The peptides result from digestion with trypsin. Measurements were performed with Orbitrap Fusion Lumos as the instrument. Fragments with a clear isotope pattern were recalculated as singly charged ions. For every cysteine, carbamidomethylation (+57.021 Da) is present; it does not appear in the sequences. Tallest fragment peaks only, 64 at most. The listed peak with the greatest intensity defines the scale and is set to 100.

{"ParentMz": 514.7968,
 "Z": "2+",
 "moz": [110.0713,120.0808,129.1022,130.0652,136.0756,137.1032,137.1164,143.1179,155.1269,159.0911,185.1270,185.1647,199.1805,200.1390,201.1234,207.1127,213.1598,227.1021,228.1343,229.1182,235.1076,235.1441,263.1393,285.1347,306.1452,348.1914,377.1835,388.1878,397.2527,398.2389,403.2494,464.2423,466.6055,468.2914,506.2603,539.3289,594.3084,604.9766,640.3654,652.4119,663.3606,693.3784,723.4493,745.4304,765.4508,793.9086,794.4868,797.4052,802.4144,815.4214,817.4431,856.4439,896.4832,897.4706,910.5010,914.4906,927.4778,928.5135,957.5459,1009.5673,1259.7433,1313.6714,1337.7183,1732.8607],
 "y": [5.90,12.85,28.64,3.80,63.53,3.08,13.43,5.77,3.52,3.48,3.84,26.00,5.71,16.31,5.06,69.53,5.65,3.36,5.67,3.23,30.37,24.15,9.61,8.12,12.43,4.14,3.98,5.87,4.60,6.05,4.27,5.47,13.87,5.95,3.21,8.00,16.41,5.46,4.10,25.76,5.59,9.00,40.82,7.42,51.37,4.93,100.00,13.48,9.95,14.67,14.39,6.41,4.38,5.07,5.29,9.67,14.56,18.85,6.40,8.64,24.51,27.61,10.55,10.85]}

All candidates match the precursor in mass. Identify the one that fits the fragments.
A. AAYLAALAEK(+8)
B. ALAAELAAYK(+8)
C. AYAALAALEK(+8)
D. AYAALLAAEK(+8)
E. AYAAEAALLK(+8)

AYAALAALEK(+8), choice C.

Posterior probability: 0.99
Peak annotations:
155.1269,y1
397.2527,y3
468.2914,y4
539.3289,y5
652.4119,y6
723.4493,y7
794.4868,y8
957.5459,y9
235.1076,b2
306.1452,b3
377.1835,b4
745.4304,b8
137.1164,y1-18
207.1127,a2
185.1270,AL internal
136.0756,imm(Y)